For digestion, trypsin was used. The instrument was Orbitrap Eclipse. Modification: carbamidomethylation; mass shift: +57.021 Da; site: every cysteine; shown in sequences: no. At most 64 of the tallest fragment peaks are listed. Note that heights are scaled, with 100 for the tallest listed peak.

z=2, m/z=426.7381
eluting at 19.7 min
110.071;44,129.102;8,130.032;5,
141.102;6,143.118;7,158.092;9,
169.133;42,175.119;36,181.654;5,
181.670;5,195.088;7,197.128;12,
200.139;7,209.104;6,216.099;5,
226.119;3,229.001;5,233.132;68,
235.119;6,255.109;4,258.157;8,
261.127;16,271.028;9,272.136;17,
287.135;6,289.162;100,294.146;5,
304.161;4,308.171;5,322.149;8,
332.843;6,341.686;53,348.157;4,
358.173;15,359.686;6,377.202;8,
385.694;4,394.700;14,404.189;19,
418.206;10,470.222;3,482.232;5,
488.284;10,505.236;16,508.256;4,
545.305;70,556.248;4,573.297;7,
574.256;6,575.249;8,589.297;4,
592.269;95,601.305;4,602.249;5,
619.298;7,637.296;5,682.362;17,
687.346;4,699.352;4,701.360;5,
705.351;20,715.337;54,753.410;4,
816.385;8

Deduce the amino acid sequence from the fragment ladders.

With m/z 426.7381 and charge 2+, the precursor has a neutral mass of 851.462 Da.

Take water plus a proton (19.018) as the start and read the y series from the C-terminus:
y1 175.119: +156.101 = R
y2 304.161: +129.042 = E
y4 488.284: +184.123 = possibly A + L/I
y5 545.305: +57.021 = G
y6 682.362: +137.057 = H
y7 753.410: +71.048 = A
Spacing between the final y ion and MH+: 99.06 = V

Partial sequence: VAHG[184.123]ER.

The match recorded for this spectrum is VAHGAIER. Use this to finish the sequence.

184.123 Da is AI, whose residues add up to 184.121.
Whole peptide: calculated 851.461 Da, measured 851.462.

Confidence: 95%
Explained peaks: [(175.12, "y1"), (304.16, "y2"), (488.28, "y4"), (545.31, "y5"), (682.36, "y6"), (341.69, "y6^2"), (753.41, "y7"), (377.20, "y7^2"), (308.17, "b3"), (158.09, "y1-NH3"), (287.14, "y2-NH3"), (143.12, "a2"), (110.07, "H immonium")]
Probably co-isolated: M[Oxidation]LSTDNR, 2+, precursor 426.70. Ions: b2 261.13, y2 289.16, b3 348.16, y3 404.19, y4 505.24, y5 592.27, y6 705.35